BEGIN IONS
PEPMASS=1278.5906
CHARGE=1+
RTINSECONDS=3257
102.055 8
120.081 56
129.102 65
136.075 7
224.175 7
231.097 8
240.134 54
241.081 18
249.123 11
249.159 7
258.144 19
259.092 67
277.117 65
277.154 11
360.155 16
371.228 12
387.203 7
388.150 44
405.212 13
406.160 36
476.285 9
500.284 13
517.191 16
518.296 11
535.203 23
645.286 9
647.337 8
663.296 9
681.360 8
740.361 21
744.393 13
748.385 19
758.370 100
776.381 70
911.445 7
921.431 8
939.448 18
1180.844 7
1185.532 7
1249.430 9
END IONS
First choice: EEFEKLYASY
How sure: 99%
Modified residues: none | Monoisotopic mass: 1277.5816 Da | Error: +1.4 ppm | Share of listed intensity explained: 74% | Protein match: Ribonucleoside-diphosphate reductase large subunit (RRM1, P23921) | Position in protein: 365-374 | Protein's organism: Homo sapiens | Observed mass: 1277.583 Da
Annotated peaks: 744.393 [y6] | 259.092 [b2] | 406.160 [b3] | 535.203 [b4] | 663.296 [b5] | 776.381 [b6] | 939.448 [b7] | 645.286 [b5-18] | 758.370 [b6-18] | 921.431 [b7-18] | 102.055 [a1] | 231.097 [a2] | 748.385 [a6] | 911.445 [a7] | 240.134 [EK-18 internal] | 249.123 [EF-28 internal] | 249.159 [LY-28 internal] | 258.144 [EK internal] | 277.117 [EF internal] | 277.154 [LY internal] | 371.228 [EKL internal] | 387.203 [FEK-18 internal] | 405.212 [FEK internal] | 476.285 [KLYA internal] | 518.296 [FEKL internal] | 120.081 [Imm-F] | 136.075 [Imm-Y]

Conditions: The sample analysed here came from Homo sapiens. The study asks whether proteasome-catalyzed peptide cis-splicing generates HLA class I-bound HIV-1 epitopes on infected cells. HLA-I peptides were immunoprecipitated from HIV-1-infected and uninfected human cell lines (C8166 T cells and CD4.221 single HLA allele transfectants) and sequenced de novo by LC-MS/MS to find spliced viral peptides. Sample conditions: strain: C8166; material: T cell line cells; treatment: HIV-1 IIIB infection; extract: HLA class I-bound peptides (W6/32 immunoprecipitation). There was no protease digestion in this experiment. Analysis was carried out on Orbitrap Fusion Lumos.